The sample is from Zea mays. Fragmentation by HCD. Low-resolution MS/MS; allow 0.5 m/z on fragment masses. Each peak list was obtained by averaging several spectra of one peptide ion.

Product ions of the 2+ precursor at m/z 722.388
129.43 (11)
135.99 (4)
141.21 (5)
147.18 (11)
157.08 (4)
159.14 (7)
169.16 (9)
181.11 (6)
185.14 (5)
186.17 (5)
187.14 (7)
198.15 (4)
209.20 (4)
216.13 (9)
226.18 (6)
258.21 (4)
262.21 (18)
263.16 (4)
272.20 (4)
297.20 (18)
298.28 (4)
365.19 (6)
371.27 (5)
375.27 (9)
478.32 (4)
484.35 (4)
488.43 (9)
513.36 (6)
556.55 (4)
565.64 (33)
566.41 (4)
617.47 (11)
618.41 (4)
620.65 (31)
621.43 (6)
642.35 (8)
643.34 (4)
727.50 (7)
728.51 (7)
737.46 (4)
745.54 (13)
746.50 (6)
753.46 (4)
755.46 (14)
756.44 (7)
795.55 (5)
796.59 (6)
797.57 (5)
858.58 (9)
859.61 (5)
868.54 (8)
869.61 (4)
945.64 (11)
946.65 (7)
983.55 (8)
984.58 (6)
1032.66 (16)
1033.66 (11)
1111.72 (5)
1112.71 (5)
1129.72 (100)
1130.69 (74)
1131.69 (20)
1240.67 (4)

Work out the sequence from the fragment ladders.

The 2+ precursor at m/z 722.388 corresponds to a neutral mass of 1442.761 Da.

y series (read from the C-terminus; start 19.018, water plus a proton):
y1 147.18: +128.16 = K/Q
y2 262.21: +115.03 = D
y3 375.27: +113.06 = L/I
y4 488.43: +113.16 = L/I
y5 617.47: +129.04 = E
y6 745.54: +128.07 = K/Q
y7 858.58: +113.04 = L/I
y8 945.64: +87.06 = S
y9 1032.66: +87.02 = S
y10 1129.72: +97.06 = P
MH+ exceeds the last y ion by 314.05, corresponding to tentatively K/Q + W, order unknown

From these steps alone: <gap 314.05>PSSL(K/Q)ELLD(K/Q). L is written for L/I.

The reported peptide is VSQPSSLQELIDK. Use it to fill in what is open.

314.05: VSQ, 314.159 by calculation
Whole peptide: calculated 1442.762 Da, measured 1442.761.

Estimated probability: 99%
Peak identities:
147.18  y1
262.21  y2
375.27  y3
488.43  y4
617.47  y5
745.54  y6
858.58  y7
945.64  y8
1032.66  y9
1129.72  y10
565.64  y10(2+)
187.14  b2
727.50  y6-H2O
728.51  y6-NH3
1111.72  y10-H2O
1240.67  y11-NH3
620.65  y11-H2O(2+)
169.16  b2-H2O
297.20  b3-H2O
159.14  a2
618.41  y5 13C
746.50  y6 13C
859.61  y7 13C
946.65  y8 13C
1033.66  y9 13C
1130.69  y10 13C